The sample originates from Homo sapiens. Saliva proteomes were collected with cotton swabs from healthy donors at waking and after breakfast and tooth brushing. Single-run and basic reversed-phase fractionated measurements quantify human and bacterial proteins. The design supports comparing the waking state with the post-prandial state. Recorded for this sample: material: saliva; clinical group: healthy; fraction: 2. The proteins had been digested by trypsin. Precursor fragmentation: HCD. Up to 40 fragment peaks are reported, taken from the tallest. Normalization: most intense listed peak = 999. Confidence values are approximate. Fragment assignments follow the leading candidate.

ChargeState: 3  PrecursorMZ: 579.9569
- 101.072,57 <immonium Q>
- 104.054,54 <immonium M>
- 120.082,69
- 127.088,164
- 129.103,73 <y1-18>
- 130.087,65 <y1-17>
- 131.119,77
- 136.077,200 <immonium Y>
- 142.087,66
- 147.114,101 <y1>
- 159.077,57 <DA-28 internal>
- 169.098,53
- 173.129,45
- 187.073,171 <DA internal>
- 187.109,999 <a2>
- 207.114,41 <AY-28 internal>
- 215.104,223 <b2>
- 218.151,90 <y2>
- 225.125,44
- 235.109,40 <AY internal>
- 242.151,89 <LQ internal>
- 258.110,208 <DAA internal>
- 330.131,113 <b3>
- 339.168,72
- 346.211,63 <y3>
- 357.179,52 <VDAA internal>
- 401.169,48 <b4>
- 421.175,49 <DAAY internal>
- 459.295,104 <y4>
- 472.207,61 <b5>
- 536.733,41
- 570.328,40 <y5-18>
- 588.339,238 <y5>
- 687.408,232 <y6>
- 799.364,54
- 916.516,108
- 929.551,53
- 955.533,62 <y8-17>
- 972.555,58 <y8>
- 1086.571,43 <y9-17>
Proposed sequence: DVDAAYMNK[Carbamyl]VELQAK (good, 95%)
Theoretical neutral mass: 1736.8403 Da | Precursor mass error: +4.9 ppm | Bond coverage: 11 of 14 | Residues the ladder does not order: D1-V2, Y6-M7, N8-K9